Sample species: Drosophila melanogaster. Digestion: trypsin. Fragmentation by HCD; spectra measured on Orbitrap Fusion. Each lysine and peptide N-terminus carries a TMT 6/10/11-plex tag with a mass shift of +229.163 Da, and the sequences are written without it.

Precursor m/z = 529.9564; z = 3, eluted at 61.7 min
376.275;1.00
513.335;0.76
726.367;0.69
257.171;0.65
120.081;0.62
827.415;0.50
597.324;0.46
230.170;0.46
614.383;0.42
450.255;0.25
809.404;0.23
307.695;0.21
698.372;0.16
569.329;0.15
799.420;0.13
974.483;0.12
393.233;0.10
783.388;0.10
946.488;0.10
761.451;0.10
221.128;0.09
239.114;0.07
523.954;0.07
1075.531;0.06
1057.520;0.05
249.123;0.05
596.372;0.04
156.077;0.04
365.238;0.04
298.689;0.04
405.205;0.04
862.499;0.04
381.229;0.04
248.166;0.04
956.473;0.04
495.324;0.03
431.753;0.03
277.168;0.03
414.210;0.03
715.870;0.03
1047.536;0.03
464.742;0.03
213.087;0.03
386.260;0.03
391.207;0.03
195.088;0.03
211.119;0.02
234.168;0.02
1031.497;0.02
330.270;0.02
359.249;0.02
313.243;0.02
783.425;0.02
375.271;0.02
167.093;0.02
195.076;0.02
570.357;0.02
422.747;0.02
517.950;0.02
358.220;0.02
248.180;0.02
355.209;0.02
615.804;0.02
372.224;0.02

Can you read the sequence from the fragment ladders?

Given a precursor m/z of 529.9564 and a charge of 3+, the neutral mass equals 1586.847 Da.

The y-ion series, read from the C-terminus, with a start of 19.018 (water plus a proton):
y1 376.275: +357.257 = K(+229.16)
y2 513.335: +137.060 = H
y3 614.383: +101.048 = T
y4 761.451: +147.068 = F
y5 862.499: +101.048 = T
Subtract the last y ion from the whole peptide (MH+): 725.36 = a gap, not read here

b ladder, read from the N-terminal end, beginning with a proton (1.007):
b1 393.233: +392.226 = Y with the terminal +229.16
b2 450.255: +57.022 = G
b3 597.324: +147.069 = F
b4 726.367: +129.043 = E
b5 827.415: +101.048 = T
b6 974.483: +147.068 = F
b7 1075.531: +101.048 = T
From the last b ion up to MH+ less water: 494.31 = possibly H + K(+229.16)

matched_peptide = YGFETFTHK; calculated_mass = 1586.850 Da.

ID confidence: near certain
Marked peaks: 376.28 is y1, 513.34 is y2, 726.37 is b4, 257.17 is y2²⁺, 120.08 is imm(F), 827.42 is b5, 597.32 is b3, 230.17 is intact tag, 614.38 is y3, 450.26 is b2, 809.40 is b5-H2O, 307.70 is y3²⁺, 698.37 is a4, 569.33 is a3, 799.42 is a5, 974.48 is b6, 393.23 is b1, 946.49 is a6, 761.45 is y4, 221.13 is internal-TF-CO, 239.11 is internal-TH, 523.95 is prec-H2O³⁺, 1075.53 is b7, 1057.52 is b7-H2O, 249.12 is internal-TF, 596.37 is y3-H2O, 365.24 is a1, 298.69 is y3-H2O²⁺, 862.50 is y5, 381.23 is y4²⁺, 956.47 is b6-H2O, 495.32 is y2-H2O, 431.75 is y5²⁺, 1047.54 is a7, 211.12 is internal-TH-CO, 359.25 is y1-NH3, 422.75 is y5-H2O²⁺, 372.22 is y4-H2O²⁺